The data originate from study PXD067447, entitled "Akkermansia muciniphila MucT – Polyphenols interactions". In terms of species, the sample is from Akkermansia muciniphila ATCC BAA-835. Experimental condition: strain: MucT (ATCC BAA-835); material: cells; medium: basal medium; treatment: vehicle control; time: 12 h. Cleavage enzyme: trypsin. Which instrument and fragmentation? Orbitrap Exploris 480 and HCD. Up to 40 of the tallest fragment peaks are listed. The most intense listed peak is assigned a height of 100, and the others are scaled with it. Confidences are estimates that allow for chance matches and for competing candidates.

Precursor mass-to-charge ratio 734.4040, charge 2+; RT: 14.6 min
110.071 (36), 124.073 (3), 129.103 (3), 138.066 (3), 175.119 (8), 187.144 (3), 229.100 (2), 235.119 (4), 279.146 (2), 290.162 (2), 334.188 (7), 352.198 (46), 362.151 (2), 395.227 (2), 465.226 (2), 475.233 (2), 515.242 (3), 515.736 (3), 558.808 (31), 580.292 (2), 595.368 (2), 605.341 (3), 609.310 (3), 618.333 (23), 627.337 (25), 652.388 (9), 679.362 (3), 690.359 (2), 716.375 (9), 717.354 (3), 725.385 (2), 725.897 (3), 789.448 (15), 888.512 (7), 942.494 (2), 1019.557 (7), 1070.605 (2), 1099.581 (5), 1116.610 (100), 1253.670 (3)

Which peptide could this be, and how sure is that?
TLHPMVHGGLLHR, probability 99%

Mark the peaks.
y10	1116.610
b3	352.198
immonium H	110.071
y10^2	558.808
y11^2	627.337
y7	789.448
y6	652.388
y1	175.119
y8	888.512
y9	1019.557
b3-H2O	334.188
y10-NH3	1099.581
internal-HP	235.119
a2	187.144
p-NH3^2	725.897
b6	679.362
y11	1253.670
internal-HPMV	465.226
b5	580.292
y7^2	395.227
internal-PM	229.100
y5	595.368